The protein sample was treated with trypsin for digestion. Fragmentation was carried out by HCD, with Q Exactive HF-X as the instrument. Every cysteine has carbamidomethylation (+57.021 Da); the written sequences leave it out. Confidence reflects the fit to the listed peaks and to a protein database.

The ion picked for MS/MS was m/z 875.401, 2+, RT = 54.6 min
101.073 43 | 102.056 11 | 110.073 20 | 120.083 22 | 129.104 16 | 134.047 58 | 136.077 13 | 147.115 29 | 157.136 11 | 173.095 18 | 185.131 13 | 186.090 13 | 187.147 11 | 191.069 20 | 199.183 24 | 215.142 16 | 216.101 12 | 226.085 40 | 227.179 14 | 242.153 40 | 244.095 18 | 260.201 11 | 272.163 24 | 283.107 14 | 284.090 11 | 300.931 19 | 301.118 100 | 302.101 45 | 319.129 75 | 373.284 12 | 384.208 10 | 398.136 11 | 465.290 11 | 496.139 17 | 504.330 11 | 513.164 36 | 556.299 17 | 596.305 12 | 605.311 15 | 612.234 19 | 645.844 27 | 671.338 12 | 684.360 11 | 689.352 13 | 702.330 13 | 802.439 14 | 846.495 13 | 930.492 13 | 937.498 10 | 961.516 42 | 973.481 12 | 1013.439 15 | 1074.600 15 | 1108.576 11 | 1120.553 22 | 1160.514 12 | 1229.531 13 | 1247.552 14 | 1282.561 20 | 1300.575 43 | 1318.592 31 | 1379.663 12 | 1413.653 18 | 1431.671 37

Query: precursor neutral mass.
1748.787 Da, the result of (m/z minus 1.00728) times 2.

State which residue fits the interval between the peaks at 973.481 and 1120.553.
Here the gap is 147.072, a match for phenylalanine (F) with its residue mass of 147.068.

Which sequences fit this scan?
ENGDDVFVHFSAIQGD (prob. 0.99)

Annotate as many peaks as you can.
- 301.118: b3
- 319.129: y3
- 134.047: y1
- 302.101: y3-NH3
- 101.073: imm. Q
- 1300.575: b12-H2O
- 242.153: internal IQ
- 226.085: b2-H2O
- 1431.671: b13
- 513.164: b5-H2O
- 1318.592: b12
- 272.163: internal SAI
- 1120.553: y10
- 120.083: imm. F
- 110.073: imm. H
- 191.069: y2
- 612.234: b6-H2O
- 1413.653: b13-H2O
- 244.095: b2
- 1013.439: b9
- 283.107: b3-H2O
- 1247.552: b11
- 186.090: internal QG
- 185.131: internal AI
- 1229.531: b11-H2O
- 1160.514: b10
- 973.481: y9
- 216.101: a2
- 398.136: b4-H2O
- 284.090: b3-NH3
- 102.056: a1
- 157.136: internal AI-CO
- 384.208: internal FVH

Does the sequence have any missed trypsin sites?
Zero.

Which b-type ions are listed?
b2, b3, b9, b10, b11, b12 and b13.